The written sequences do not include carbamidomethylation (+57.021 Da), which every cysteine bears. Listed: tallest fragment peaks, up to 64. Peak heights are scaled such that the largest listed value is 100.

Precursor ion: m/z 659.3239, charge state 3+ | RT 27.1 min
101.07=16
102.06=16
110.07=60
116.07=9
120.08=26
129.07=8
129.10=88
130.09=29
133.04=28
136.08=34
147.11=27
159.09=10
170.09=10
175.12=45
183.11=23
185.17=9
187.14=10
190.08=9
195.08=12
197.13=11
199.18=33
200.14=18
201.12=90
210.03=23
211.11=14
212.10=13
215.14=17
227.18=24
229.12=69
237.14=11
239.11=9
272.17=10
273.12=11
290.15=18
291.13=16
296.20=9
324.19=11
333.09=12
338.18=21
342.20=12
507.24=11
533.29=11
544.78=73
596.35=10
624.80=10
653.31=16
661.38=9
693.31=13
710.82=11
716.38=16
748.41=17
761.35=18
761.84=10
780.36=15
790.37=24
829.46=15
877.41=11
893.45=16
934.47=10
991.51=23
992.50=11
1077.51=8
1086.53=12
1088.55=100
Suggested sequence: EVILTN[Deamidated]GCPGGESKCVVR 0.99
Monoisotopic mass: 1974.9503 Da; Precursor mass error: -0.2 ppm; Cleavages seen: 13 of 17; Observed mass: 1974.950 Da; Stretches of unproven order: E1-V2, G11-E12, C15-V17
Annotation: 102.06 a(1), 133.04 immonium C(cam), 175.12 y(1), 187.14 internal LT-CO, 197.13 internal LT-H2O, 199.18 internal IL-CO, 201.12 a(2), 211.11 b(2)-H2O, 212.10 internal PGG, 215.14 internal LT, 227.18 internal IL, 229.12 b(2), 324.19 b(3)-H2O, 333.09 internal N[Deamidated]GC, 342.20 b(3), 533.29 y(4), 544.78 y(10)^2, 624.80 y(11)^2, 653.31 y(12)^2, 661.38 y(5), 710.82 y(13)^2, 748.41 y(6), 761.35 y(14)^2, 934.47 y(8), 991.51 y(9), 1088.55 y(10)

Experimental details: The sample comes from Homo sapiens. Sample details: material: ejaculated spermatozoa. The sample was digested using trypsin. The experiment used HCD for fragmentation.